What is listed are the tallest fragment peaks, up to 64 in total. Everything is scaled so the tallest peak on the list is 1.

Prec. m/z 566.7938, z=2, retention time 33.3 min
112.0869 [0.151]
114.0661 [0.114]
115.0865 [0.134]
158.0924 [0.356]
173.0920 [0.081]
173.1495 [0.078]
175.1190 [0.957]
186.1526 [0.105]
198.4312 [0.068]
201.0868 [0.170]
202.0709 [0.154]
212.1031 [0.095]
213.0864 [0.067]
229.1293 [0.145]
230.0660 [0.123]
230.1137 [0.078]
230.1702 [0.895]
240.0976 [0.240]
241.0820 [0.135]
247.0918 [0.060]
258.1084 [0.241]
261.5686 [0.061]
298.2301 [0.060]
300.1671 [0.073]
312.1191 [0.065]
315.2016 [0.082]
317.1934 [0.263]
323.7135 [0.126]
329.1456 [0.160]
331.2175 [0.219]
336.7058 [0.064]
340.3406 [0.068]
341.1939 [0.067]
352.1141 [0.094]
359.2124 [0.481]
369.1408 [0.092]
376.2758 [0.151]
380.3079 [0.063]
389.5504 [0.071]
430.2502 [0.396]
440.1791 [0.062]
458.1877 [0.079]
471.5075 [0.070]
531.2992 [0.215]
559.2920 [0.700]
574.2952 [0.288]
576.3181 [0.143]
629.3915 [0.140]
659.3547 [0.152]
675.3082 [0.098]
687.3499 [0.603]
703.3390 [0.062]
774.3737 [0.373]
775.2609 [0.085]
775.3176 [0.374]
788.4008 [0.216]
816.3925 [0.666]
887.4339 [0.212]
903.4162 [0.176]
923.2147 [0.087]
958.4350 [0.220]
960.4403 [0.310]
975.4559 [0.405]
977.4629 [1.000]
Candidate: (tmt)-EAEQEAAR, 99%
Formula: C43[13C]4H78N13[15N]O18; Mass error: +0.7 ppm; Bond coverage: 7 of 7; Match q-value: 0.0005; Protein match: Plectin (PLEC, Q15149); Neutral mass: 1131.573 Da
Labelled peaks:
- 112.09: imm. R-NH3
- 158.09: y1-NH3
- 173.09: internal AE-CO
- 175.12: y1
- 201.09: internal AE
- 229.13: y2-NH3
- 230.11: internal EQ-CO
- 230.17: whole tag
- 240.10: internal EQ-H2O
- 258.11: internal EQ
- 300.17: y3-NH3
- 317.19: y3
- 329.15: internal AEQ
- 331.22: a1
- 359.21: b1
- 430.25: b2
- 458.19: internal AEQE
- 531.30: a3
- 559.29: b3
- 574.30: y5
- 659.35: a4
- 687.35: b4
- 703.34: y6
- 774.37: y7
- 788.40: a5
- 816.39: b5
- 887.43: b6

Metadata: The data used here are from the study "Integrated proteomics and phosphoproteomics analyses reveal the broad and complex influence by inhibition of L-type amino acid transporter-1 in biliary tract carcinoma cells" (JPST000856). Sampled organism(s): Homo sapiens. Experimental condition: strain: KKU-055; material: biliary tract cancer cells; extract: whole proteome. Peptides were produced with trypsin as the protease. Instrument of acquisition: Q Exactive.